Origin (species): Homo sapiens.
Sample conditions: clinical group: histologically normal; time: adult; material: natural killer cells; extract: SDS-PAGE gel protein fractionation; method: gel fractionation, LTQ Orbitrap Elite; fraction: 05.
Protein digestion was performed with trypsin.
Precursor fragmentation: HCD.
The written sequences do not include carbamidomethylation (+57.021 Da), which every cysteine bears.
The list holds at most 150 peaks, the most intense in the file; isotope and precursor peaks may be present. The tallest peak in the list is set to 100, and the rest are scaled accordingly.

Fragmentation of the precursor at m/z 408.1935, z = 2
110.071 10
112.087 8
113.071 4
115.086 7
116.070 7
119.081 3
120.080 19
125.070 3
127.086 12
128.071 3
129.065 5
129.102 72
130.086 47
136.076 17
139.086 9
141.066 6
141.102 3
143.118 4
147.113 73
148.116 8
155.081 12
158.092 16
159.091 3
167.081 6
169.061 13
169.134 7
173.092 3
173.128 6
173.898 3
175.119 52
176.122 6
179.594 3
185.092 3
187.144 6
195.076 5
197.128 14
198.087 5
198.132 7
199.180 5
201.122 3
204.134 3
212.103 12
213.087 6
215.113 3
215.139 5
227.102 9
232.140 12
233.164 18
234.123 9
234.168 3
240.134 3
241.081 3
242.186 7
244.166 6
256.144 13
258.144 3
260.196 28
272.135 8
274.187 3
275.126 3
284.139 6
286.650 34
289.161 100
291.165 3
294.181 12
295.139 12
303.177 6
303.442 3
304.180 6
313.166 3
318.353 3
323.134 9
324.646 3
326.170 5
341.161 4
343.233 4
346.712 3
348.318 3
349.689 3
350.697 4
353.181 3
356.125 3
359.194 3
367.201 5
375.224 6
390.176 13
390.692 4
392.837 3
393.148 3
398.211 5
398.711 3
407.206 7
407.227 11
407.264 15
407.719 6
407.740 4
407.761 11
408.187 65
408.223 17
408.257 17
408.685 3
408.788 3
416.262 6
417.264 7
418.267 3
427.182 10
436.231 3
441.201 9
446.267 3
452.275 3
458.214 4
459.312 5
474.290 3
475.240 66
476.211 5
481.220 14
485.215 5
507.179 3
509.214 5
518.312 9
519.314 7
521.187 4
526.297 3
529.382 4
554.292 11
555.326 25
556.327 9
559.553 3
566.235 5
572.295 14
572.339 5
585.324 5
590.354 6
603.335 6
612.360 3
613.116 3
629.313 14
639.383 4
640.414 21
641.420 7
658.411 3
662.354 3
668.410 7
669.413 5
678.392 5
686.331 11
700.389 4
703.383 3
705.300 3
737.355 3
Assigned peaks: 289.161 (y3), 475.240 (y4), 175.119 (y1), 286.650 (y5(2+)), 158.092 (y1-NH3), 629.313 (y6), 572.295 (y5), 169.061 (b2-H2O), 212.103 (int(GGP)), 232.140 (y2), 686.331 (y7), 323.134 (b4-H2O), 272.135 (y3-NH3), 112.087 (immonium R-NH3), 176.122 (y1 13C), 509.214 (b5-H2O), 566.235 (b6-H2O), 458.214 (y4-NH3), 341.161 (int(GPW)), 159.091 (immonium W), 215.113 (y2-NH3)
Proposed peptide: EGGPWGGR
Confidence: confident, 99%
Modifications: none
Calculated mass: 814.3722 Da
Explained intensity: 27%
Bond coverage: 7 of 7
Measured neutral mass: 814.372 Da
Order taken from the database: none